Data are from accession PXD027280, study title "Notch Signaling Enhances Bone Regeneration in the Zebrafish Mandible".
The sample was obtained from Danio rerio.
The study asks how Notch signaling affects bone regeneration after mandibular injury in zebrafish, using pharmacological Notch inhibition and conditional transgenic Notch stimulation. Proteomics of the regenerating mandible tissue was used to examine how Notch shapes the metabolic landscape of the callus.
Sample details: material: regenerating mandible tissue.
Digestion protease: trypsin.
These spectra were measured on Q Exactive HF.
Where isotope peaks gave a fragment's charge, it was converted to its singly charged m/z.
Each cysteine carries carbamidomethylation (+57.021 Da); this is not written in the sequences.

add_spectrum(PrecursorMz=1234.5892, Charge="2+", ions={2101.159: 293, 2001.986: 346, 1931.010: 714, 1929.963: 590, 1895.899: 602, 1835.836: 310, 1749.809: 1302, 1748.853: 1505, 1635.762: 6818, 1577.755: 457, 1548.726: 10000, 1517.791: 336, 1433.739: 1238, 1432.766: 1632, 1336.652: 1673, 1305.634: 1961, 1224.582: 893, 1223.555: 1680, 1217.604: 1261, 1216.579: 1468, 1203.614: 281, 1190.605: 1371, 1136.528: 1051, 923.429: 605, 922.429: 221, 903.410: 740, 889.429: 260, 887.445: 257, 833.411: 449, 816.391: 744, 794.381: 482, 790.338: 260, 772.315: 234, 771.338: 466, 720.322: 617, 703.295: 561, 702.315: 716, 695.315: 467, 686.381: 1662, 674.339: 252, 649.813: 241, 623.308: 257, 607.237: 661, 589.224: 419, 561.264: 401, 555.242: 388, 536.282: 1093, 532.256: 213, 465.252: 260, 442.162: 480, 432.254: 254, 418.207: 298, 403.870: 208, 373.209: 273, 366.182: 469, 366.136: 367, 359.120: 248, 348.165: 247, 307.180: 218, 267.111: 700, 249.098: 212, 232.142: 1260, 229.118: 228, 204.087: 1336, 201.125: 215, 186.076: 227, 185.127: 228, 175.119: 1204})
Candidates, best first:
1. IDENTFLSPDISGGVEVYNADGR: strong
Mods: none
Elemental formula: C106H162N28O40
Theoretical neutral mass: 2467.1503 Da
Precursor error: +5.5 ppm
Share of listed intensity explained: 55%
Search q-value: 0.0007
Protein: ATPase H+-transporting V1 subunit E1a (atp6v1e1a, F1RDT4)
Residues whose order the peaks leave open: I1-D2, E3-T5, P9-D10, G13-V15, A20-D21
Annotation:
y1	175.119
a2	201.125
b2	229.118
y2	232.142
internal DEN	359.120
y4	418.207
y5	532.256
b5-H2O	555.242
y6	695.315
b6-H2O	702.315
b6-NH3	703.295
b6	720.322
y7	794.381
b7-NH3	816.391
b7	833.411
b8-NH3	903.410
y8	923.429
y11	1136.528
y12	1223.555
y13	1336.652
y15	1548.726
y16	1635.762
y17	1748.853
y18	1895.899